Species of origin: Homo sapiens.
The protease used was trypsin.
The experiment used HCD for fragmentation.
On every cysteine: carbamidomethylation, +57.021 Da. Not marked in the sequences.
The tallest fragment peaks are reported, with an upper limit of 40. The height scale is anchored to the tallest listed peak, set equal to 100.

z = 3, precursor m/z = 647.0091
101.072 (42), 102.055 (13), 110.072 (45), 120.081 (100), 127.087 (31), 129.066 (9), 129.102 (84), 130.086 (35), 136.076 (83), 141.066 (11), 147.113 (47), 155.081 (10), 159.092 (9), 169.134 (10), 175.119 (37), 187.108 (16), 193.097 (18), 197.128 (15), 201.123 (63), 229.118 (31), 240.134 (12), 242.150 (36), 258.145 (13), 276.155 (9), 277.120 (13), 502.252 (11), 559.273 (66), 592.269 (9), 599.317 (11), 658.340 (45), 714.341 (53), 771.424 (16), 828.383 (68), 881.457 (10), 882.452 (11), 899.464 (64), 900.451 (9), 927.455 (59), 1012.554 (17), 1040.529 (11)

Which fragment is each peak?
y1 = 147.11 | y2 = 276.16 | y4 = 502.25 | y5 = 559.27 | y6 = 658.34 | y7 = 771.42 | y9 = 1012.55 | b5 = 599.32 | b6 = 714.34 | b8 = 828.38 | b9 = 927.46 | b10 = 1040.53 | y1-18 = 129.10 | y1-17 = 130.09 | y2-18 = 258.15 | y8-17 = 882.45 | Q immonium = 101.07 | E immonium = 102.06

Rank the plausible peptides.
RELAEN[+0.9840]GGVLQLVGPEEK (prob. 0.99)

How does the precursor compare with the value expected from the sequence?
Against the calculated m/z of 647.0092, the error is -0.2 ppm.

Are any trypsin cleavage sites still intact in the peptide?
The count is 1, after R1.

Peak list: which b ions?
b5, b6, b8, b9 and b10.

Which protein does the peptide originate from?
NHS-like protein 3 (NHSL3, Q9P206), residues 1005 to 1022.